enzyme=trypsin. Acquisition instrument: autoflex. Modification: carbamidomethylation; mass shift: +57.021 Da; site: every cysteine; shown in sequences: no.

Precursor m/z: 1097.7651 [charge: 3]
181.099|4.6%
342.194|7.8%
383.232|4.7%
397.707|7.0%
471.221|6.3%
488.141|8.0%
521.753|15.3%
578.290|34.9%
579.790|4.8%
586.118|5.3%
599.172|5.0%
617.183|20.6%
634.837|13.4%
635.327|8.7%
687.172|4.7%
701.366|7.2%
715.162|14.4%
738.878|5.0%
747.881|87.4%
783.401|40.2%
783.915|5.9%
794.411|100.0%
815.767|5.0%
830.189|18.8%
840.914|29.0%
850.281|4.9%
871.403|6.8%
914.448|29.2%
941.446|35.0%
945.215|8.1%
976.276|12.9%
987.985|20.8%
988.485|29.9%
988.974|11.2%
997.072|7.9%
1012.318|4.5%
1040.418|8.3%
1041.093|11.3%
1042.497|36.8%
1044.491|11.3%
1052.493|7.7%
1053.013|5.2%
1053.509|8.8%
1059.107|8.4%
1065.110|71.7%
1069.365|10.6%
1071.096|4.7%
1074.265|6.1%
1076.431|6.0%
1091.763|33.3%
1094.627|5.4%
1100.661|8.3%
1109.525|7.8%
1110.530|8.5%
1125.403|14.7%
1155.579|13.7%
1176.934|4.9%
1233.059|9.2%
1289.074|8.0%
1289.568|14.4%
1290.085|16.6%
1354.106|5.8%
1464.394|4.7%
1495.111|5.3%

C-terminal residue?
Lysine, K.

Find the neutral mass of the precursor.
3290.273 Da, found by subtracting 1.00728 from the m/z and multiplying the difference by 3.

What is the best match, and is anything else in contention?
* GDMS(ph)DEDDENEFFDAPEIITM(ox)PENLGHK, high

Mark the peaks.
397.707: y7^2; 471.221: y8^2; 488.141: b5-H3PO4; 521.753: y9^2; 578.290: y10^2; 586.118: b5; 617.183: b6-H3PO4; 634.837: y11^2; 687.172: a6; 715.162: b6; 738.878: y13-H2O^2; 747.881: y13^2; 783.401: y14^2; 794.411: y7; 830.189: b7; 840.914: y15^2; 914.448: y16^2; 941.446: y8; 945.215: b8; 976.276: b9-H3PO4; 987.985: y17^2; 988.485: y17^2+i; 1040.418: y26^3; 1042.497: y9; 1052.493: y18^2; 1065.110: p-H3PO4^3; 1074.265: b9; 1076.431: p-CH4SO^3; 1091.763: p-H2O^3; 1109.525: y19^2; 1155.579: y10; 1289.074: y22^2; 1289.568: y22^2+i; 1464.394: b12